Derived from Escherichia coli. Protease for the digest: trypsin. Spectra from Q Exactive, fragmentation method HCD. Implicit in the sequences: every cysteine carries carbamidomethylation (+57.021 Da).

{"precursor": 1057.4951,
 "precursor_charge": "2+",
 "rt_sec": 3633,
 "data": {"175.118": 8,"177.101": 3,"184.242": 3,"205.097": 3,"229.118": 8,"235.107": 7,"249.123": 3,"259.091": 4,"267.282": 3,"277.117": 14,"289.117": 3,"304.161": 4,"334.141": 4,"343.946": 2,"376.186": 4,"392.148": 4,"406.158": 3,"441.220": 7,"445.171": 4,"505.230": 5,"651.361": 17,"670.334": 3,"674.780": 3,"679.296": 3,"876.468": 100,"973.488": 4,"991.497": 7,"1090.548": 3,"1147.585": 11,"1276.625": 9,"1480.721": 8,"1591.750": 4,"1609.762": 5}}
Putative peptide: LDFEEGFEGVDPQPLHER
Reliability: 99%
Next best: -
Formula: C94H136N24O32 | Theoretical neutral mass: 2112.9752 Da | Error: +0.2 ppm | Matched intensity: 88% | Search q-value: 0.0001 | Protein: Bifunctional protein HldE (hldE, Q7AAQ7) | Protein's organism: Escherichia coli
Labelled peaks:
175.118  y1
177.101  GF-CO internal
205.097  GF internal
229.118  b2
249.123  FE-CO internal
259.091  EE internal
277.117  FE internal
304.161  y2
334.141  EGF internal
376.186  b3
392.148  DFE internal
406.158  FEE internal
441.220  y3
505.230  b4
651.361  y5
876.468  y7
973.488  y8-H2O
991.497  y8
1147.585  y10
1276.625  y11
1480.721  y13
1591.750  y14-H2O
1609.762  y14